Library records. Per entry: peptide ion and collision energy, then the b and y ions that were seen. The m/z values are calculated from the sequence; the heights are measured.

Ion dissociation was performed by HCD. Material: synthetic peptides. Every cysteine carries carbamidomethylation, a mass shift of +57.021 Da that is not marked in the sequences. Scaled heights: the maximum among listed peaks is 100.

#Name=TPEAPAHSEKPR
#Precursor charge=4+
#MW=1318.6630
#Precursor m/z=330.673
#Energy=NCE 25
  Ion m/z  Relative     label
   406.88       100   y11(3+)
   461.25        82    y8(2+)
   272.17        45        y2
   616.34        45        y5
   377.20        44    y6(2+)
   496.77        42    y9(2+)
   561.29        40   y10(2+)
   307.83        36    y8(3+)
   199.11        32        b2
   412.72        19    y7(2+)
   308.67        18    y5(2+)
   175.12        18        y1
   529.31        14        y4
   331.51        13    y9(3+)
   136.59        12    y2(2+)
   400.27        11        y3

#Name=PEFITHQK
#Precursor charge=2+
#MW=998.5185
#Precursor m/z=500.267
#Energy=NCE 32
  Ion m/z  Relative     label
   773.43       100        y6
   227.10        91        b2
   902.47        55        y7
   513.28        43        y4
   374.17        34        b3
   412.23        30        y3
   626.36        29        y5
   275.17        17        y2
   147.11        11        y1
   725.36         8        b6
   487.26         4        b4
   363.18         4    b6(2+)
   588.30         4        b5
   451.74         3    y7(2+)
   387.22         2    y6(2+)
   313.68         1    y5(2+)

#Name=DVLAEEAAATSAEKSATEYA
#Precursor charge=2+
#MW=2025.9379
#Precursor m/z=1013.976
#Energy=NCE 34
  Ion m/z  Relative     label
   328.19       100        b3
   215.10        95        b2
   253.12        79        y2
   399.22        53        b4
   728.35        44        b7
   657.31        36        b6
   799.38        34        b8
   528.27        33        b5
   769.37        23        y7
   870.42        20        b9
  1157.53        12       y11
   969.45        11        y9
  1228.57        11       y12
   898.42        10        y8
   971.47         9       b10
  1056.48         9       y10
  1299.61         8       y13
  1370.64         5       y14
   382.16         5        y3
  1058.50         3       b11

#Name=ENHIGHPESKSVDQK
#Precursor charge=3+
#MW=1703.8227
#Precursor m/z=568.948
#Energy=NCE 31
  Ion m/z  Relative     label
   509.26       100    y9(2+)
   275.17        58        y2
   715.84        46   b13(2+)
   606.30        39   y11(2+)
   662.85        32   y12(2+)
   731.38        31   y13(2+)
   688.32        30        b6
   381.15        28        b3
   791.43        24        y7
  1017.52        22        y9
   147.11        17        y1
   551.26        16        b5
   576.30        15        y5
   494.24        11        b4
   779.87         9   b14(2+)
   457.71         8    b8(2+)
   565.27         7   b10(2+)
   396.22         7    y7(2+)
   390.20         6        y3
   244.09         6        b2
   920.47         6        y8
   577.79         5   y10(2+)
   658.32         5   b12(2+)
   393.19         4    b7(2+)
   704.39         3        y6
   914.41         2        b8
   344.66         2    b6(2+)
   608.79         2   b11(2+)
   489.27         2        y4
  1211.60         1       y11
  1001.44         1        b9

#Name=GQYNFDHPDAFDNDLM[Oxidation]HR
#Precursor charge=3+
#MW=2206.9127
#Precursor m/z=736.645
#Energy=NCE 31
  Ion m/z  Relative     label
   186.09       100        b2
  1011.92        45   y16(2+)
  1346.58        36       y11
   175.12        31        y1
   673.79        29   y11(2+)
   930.39        29   y15(2+)
   572.30        27        y4
   742.32        24   y12(2+)
   801.37        20        y6
   916.39        19        y7
   312.18        18        y2
   459.21        16        y3
   873.37        16   y14(2+)
   687.32        12        y5
   799.84        12   y13(2+)
  1134.50        11        y9
   349.15         8        b3
  1063.46         8        y8
   401.19         7    y6(2+)
   532.23         6    y8(2+)
   458.70         6    y7(2+)
  1249.53         6       y10
   286.65         5    y4(2+)
   725.29         5        b6
   862.35         5        b7
   567.75         4    y9(2+)
  1017.41         4   b17(2+)
   344.17         3    y5(2+)
  1145.46         2       b10
  1074.43         2        b9

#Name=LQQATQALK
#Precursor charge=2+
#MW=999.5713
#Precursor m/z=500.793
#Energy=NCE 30
  Ion m/z  Relative     label
   759.44       100        y7
   242.15        56        b2
   631.38        39        y6
   147.11        29        y1
   560.34        16        y5
   331.23        11        y3
   370.21        11        b3
   887.49         8        y8
   260.20         8        y2

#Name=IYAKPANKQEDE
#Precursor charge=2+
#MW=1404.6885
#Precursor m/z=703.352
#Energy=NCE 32
  Ion m/z  Relative     label
   930.42       100        y8
   277.15        81        b2
   348.19        28        b3
  1129.55        18       y10
   529.76        17    y9(2+)
   646.81        17   y11(2+)
   629.82        13   b11(2+)
   465.71        12    y8(2+)
  1058.51        11        y9
   648.28        10        y5
   565.28        10   y10(2+)
   263.09         9        y2
   762.33         9        y6
   572.31         8   b10(2+)
   148.06         8        y1
   833.36         6        y7
   886.51         6        b8
   507.79         5    b9(2+)
   476.29         4        b4
   520.19         4        y4
  1292.61         3       y11
   758.42         3        b7
  1014.57         3        b9
   392.13         2        y3
   644.38         2        b6
  1143.62         1       b10
   443.76         1    b8(2+)

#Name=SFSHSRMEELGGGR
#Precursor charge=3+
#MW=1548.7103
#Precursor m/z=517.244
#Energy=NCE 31
  Ion m/z  Relative     label
   658.31       100   y12(2+)
   546.27        33   y10(2+)
   614.80        31   y11(2+)
   346.18        15        y4
   235.11        11        b2
   459.27         9        y5
   588.31         6        y6
   731.85         4   y13(2+)
   502.75         4    y9(2+)
   481.71         3    b8(2+)
   351.67         3    b6(2+)
   848.39         2        y8
   175.12         2        y1
   602.77         2   b10(2+)
   717.35         2        y7
  1091.46         2        b9
   289.16         2        y3
   322.14         1        b3
   459.20         1        b4
   417.19         1    b7(2+)
   230.14         1    y5(2+)
   702.33         1        b6
   631.29         1   b11(2+)
   962.41         1        b8
   232.14         1        y2

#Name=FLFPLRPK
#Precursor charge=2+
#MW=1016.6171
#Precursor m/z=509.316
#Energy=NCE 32
  Ion m/z  Relative     label
   610.40       100        y5
   757.47        63        y6
   261.16        47        b2
   305.71        31    y5(2+)
   379.24        21    y6(2+)
   513.35         8        y4
   870.56         5        y7
   400.27         3        y3
   244.17         3        y2
   408.23         2        b3
   774.47         1        b6
   435.78         1    y7(2+)
   147.11         1        y1

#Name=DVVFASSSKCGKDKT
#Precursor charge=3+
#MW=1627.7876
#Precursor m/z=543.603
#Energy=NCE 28
  Ion m/z  Relative     label
   707.85       100   y13(2+)
   658.32        97   y12(2+)
   215.10        65        b2
   584.78        45   y11(2+)
   549.27        18   y10(2+)
   314.17        18        b3
   248.16         5        y2
   505.75         4    y9(2+)
   461.24         2    b9(2+)
   461.24         2        b4
  1168.56         2       y11
   363.19         2        y3
   120.07         2        y1
  1097.53         2       y10
   462.23         2    y8(2+)
   548.30         2        y5
   532.28         1        b5
  1010.49         1        y9
   923.46         1        y8
   755.37         1   b14(2+)
   836.43         1        y7
   691.32         1   b13(2+)
   418.72         1    y7(2+)
   757.39         1   y14(2+)
   541.25         1   b10(2+)